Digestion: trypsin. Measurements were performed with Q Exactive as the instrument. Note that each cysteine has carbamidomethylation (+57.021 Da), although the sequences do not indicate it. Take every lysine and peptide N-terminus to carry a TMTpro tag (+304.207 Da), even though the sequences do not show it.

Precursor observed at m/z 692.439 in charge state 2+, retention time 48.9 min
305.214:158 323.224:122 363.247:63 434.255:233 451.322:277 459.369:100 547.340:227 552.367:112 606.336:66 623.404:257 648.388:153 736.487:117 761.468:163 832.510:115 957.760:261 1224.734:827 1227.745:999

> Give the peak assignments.
y1 +K (451.322); y2 +T (552.367); y3 +A (623.404); y4 +I (736.487); b1 +E (434.255); b2 +L (547.340); b3 +T (648.388); b4 +I (761.468); b5 +A (832.510); whole tag (305.214)

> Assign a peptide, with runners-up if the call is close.
ELTIATK, probability 99%

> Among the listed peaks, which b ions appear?
b1, b2, b3, b4 and b5.

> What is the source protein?
Brefeldin A-inhibited guanine nucleotide-exchange protein 2 (ARFGEF2, Q9Y6D5), residues 834 to 840.